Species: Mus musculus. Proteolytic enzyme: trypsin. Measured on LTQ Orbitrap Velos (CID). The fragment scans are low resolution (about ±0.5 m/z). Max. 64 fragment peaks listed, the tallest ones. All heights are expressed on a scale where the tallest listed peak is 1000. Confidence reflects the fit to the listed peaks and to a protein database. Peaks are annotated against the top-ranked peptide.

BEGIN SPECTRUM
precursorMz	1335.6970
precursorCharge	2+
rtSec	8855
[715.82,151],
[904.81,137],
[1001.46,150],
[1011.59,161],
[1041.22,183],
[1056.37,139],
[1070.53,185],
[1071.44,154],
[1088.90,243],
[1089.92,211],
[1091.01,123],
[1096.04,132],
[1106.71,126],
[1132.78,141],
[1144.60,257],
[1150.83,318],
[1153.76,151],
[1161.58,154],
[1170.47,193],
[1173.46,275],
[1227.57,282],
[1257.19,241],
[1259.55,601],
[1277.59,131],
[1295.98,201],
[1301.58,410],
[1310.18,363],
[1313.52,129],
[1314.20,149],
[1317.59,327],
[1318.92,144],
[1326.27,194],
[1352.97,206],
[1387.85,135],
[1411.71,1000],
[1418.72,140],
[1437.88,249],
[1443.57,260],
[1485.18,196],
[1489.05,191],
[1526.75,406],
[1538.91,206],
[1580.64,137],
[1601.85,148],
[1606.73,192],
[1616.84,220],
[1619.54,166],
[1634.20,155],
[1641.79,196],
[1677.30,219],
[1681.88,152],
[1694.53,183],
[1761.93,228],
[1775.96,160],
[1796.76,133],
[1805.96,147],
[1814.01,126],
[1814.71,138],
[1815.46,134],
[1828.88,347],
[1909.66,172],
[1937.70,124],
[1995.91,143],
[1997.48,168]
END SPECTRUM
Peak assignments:
y8	1227.57
y10 +LA	1411.71
y11 +D	1526.75
y12 +D	1641.79
y18++	1170.47
b8	1144.60
b9 +D	1259.55
b11 +LA	1443.57
b12 +Y	1606.73
b15 +FLE	1995.91
a7	1001.46
Peptide: [+229.1629]-TC[+125.0477]GNISVDDLAYFLEVAEK[+229.1629] (confidence 0.90)
Mods: a TMT 6/10/11-plex tag on the N-terminus, N-ethylmaleimide on C2 and a TMT 6/10/11-plex tag on K19; Chemical formula: C114[13C]8H190N24[15N]2O38S; Calculated monoisotopic mass: 2669.3664 Da; Precursor mass error: +4.9 ppm; Explained intensity: 27%; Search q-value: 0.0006; Observed mass: 2669.379 Da